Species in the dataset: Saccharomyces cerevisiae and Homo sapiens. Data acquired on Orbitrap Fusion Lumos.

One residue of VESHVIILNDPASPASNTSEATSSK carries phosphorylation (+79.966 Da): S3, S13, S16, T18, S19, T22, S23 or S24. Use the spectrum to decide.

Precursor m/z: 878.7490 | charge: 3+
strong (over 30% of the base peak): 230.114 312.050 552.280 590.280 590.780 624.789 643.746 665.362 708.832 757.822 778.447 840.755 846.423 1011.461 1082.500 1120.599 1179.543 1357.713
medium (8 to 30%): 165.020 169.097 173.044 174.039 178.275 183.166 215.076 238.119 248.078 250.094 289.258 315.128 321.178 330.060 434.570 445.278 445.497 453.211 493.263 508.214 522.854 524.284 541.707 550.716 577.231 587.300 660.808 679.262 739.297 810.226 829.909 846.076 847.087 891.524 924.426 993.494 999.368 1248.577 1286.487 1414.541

With the modification at S13, the peptide reads VESHVIILNDPAS[+79.9663]PASNTSEATSSK. Take y(12)²⁺ at 590.280, y(10) at 1011.461 and y(12) at 1179.543: this evidence fits S13 and not S16. The fragment evidence, y(12)²⁺ at 590.280, y(10) at 1011.461 and y(12) at 1179.543, agrees with S13 but not with T18. A fit to y(12)²⁺ at 590.280, y(10) at 1011.461 and y(12) at 1179.543 is obtained with S13 and not with S19.

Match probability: 99%
Assigned peaks: 169.10 -> int PA, 321.18 -> y(3), 453.21 -> b(4), 493.26 -> y(5), 524.28 -> a(5), 552.28 -> b(5), 590.28 -> y(12)²⁺, 590.78 -> y(12)²⁺+i, 624.79 -> y(13)-H3PO4²⁺, 665.36 -> b(6), 708.83 -> y(15)-H3PO4²⁺, 757.82 -> y(15)²⁺, 778.45 -> b(7), 891.52 -> b(8), 924.43 -> y(9), 1011.46 -> y(10), 1082.50 -> y(11), 1120.60 -> b(10), 1179.54 -> y(12), 1248.58 -> y(13)-H3PO4, 1357.71 -> b(13)-H3PO4